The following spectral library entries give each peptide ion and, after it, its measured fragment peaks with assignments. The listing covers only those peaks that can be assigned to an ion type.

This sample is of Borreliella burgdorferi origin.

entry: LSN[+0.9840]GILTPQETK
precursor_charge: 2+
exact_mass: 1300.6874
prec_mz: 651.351
peak_list:
  - [129.102, 31, "y1-H2O"]
  - [130.086, 5, "y1-NH3"]
  - [147.113, 10, "y1"]
  - [173.129, 20, "a2"]
  - [201.123, 15, "b2"]
  - [215.139, 6, "int LT"]
  - [226.119, 11, "int PQ"]
  - [227.175, 3, "int IL"]
  - [248.161, 6, "y2"]
  - [260.088, 5, "int SN[+0.9840]G"]
  - [286.140, 11, "int N[+0.9840]GI"]
  - [309.156, 3, "int TPQ-H2O"]
  - [327.167, 10, "int TPQ"]
  - [345.177, 13, "a4"]
  - [355.162, 26, "b4-H2O"]
  - [359.193, 9, "y3-H2O"]
  - [373.173, 10, "b4"]
  - [377.204, 5, "y3"]
  - [440.251, 4, "int LTPQ"]
  - [456.210, 13, "int TPQE"]
  - [458.262, 12, "a5"]
  - [468.247, 8, "b5-H2O"]
  - [486.257, 6, "b5"]
  - [488.239, 4, "y4-NH3"]
  - [505.261, 4, "y4"]
  - [584.305, 6, "y5-H2O"]
  - [602.315, 100, "y5"]
  - [685.355, 5, "y6-H2O"]
  - [703.363, 44, "y6"]
  - [798.436, 8, "y7-H2O"]
  - [816.447, 51, "y7"]
  - [929.532, 8, "y8"]
  - [986.553, 10, "y9"]
  - [1101.579, 17, "y10"]
  - [1188.611, 12, "y11"]
Match confidence: 99%

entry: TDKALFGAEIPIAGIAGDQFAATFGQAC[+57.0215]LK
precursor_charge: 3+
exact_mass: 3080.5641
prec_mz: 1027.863
peak_list:
  - [120.081, 15, "imm. F"]
  - [129.102, 11, "y1-H2O"]
  - [147.113, 8, "y1"]
  - [183.149, 28, "int IP-CO"]
  - [211.144, 17, "int IP"]
  - [242.150, 10, "int IAG"]
  - [244.093, 11, "int DQ"]
  - [258.109, 9, "int GAE"]
  - [260.197, 11, "y2"]
  - [276.134, 7, "int QF"]
  - [282.182, 18, "int PIA"]
  - [301.115, 6, "int GDQ"]
  - [339.203, 28, "int PIAG"]
  - [371.193, 6, "int GAEI"]
  - [372.152, 8, "int AGDQ"]
  - [405.178, 10, "int FGAE"]
  - [416.215, 12, "b4"]
  - [420.229, 29, "y3"]
  - [452.288, 16, "int PIAGI"]
  - [491.266, 35, "y4"]
  - [523.325, 14, "int PIAGIA"]
  - [529.300, 17, "b5"]
  - [572.308, 8, "b11²⁺"]
  - [619.325, 9, "y5"]
  - [692.879, 8, "b14²⁺"]
  - [733.391, 8, "b7"]
  - [804.428, 16, "b8"]
  - [823.418, 61, "y7"]
  - [915.462, 7, "b9-H2O"]
  - [924.463, 74, "y8"]
  - [933.470, 47, "b9"]
  - [977.490, 10, "y9-H2O"]
  - [995.500, 81, "y9"]
  - [1018.546, 13, "a10"]
  - [1046.553, 90, "b10"]
  - [1066.537, 100, "y10"]
  - [1143.604, 7, "b11"]
  - [1195.601, 7, "y11-H2O"]
  - [1213.606, 51, "y11"]
  - [1256.691, 16, "b12"]
  - [1324.640, 16, "y12-NH3"]
  - [1327.728, 10, "b13"]
  - [1341.662, 16, "y12"]
  - [1384.748, 31, "b14"]
  - [1456.690, 14, "y13"]
  - [1496.698, 9, "y14-NH3"]
  - [1497.833, 7, "b15"]
  - [1498.834, 11, "b15 M+1"]
  - [1513.713, 51, "y14"]
  - [1567.729, 8, "y15-NH3"]
  - [1584.748, 37, "y15"]
  - [1754.858, 13, "y17"]
  - [1825.894, 7, "y18"]
Match confidence: 99%

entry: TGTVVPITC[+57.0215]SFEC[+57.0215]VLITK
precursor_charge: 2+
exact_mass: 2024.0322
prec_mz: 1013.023
peak_list:
  - [120.081, 14, "imm. F"]
  - [129.102, 8, "y1-H2O"]
  - [173.129, 5, "int TV-CO"]
  - [183.149, 12, "int PI-CO"]
  - [201.124, 7, "int TV"]
  - [211.144, 6, "int PI"]
  - [240.135, 8, "int GTV-H2O"]
  - [242.114, 37, "b3-H2O"]
  - [248.161, 9, "y2"]
  - [258.145, 5, "int GTV"]
  - [260.124, 26, "b3"]
  - [312.192, 7, "int PIT"]
  - [331.199, 10, "a4"]
  - [341.183, 52, "b4-H2O"]
  - [359.193, 31, "b4"]
  - [430.267, 9, "a5"]
  - [440.251, 11, "b5-H2O"]
  - [458.262, 8, "b5"]
  - [474.330, 7, "y4"]
  - [733.432, 6, "y6"]
  - [784.399, 8, "y13²⁺"]
  - [862.472, 6, "y7"]
  - [1009.537, 5, "y8"]
  - [1096.575, 8, "y9"]
  - [1256.602, 10, "y10"]
  - [1357.652, 23, "y11"]
  - [1470.732, 8, "y12"]
  - [1567.788, 100, "y13"]
  - [1666.862, 6, "y14"]
Match confidence: 99%